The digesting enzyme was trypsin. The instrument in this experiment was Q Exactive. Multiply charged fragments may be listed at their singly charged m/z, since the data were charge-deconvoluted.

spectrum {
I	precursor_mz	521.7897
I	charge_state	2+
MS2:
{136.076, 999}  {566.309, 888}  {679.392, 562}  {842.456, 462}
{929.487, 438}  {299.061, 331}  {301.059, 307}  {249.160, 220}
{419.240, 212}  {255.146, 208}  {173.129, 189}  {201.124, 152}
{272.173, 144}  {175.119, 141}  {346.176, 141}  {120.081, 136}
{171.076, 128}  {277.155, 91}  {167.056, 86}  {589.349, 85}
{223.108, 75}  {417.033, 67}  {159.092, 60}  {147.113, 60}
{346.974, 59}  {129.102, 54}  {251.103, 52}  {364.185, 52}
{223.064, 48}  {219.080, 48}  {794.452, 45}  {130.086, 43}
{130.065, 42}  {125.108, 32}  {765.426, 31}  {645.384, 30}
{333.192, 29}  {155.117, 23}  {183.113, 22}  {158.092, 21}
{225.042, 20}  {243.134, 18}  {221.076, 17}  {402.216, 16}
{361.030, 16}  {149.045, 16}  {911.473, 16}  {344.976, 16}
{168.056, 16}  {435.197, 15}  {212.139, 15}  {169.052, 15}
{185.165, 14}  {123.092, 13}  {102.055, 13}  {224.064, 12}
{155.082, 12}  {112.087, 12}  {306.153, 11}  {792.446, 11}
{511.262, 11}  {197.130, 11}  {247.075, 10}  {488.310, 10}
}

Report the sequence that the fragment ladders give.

With m/z 521.7897 and charge 2+, the precursor has a neutral mass of 1041.565 Da.

y ladder, read from the C-terminal end, beginning with water plus a proton (19.018):
y1 175.119: +156.101 = R
y2 272.173: +97.054 = P
y3 419.240: +147.067 = F
y4 566.309: +147.069 = F
y5 679.392: +113.083 = L/I
y6 842.456: +163.064 = Y
y7 929.487: +87.031 = S
Final y -> MH+: 113.09 = L/I

Beginning at a proton (1.007), read the b ions from the N-terminus:
b2 201.124: +200.117 = a gap, perhaps L/I + S, or T + V
b3 364.185: +163.061 = Y

This spectrum was matched to LSYLFFPR, which has a computed mass of 1041.565 Da. Caveat: nothing in these steps tells L from I.

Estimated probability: 99%
Matched peaks: Imm-R-17 (112.087), Imm-F (120.081), Imm-Y (136.076), y1-17 (158.092), a2 (173.129), y1 (175.119), b2-18 (183.113), b2 (201.124), internal-SY-28 (223.108), internal-YL-28 (249.160), internal-SY (251.103), y2-17 (255.146), y2 (272.173), internal-YL (277.155), b3-18 (346.176), b3 (364.185), y3-17 (402.216), y3 (419.240), y4 (566.309), y5 (679.392), y6 (842.456), y7-18 (911.473), y7 (929.487)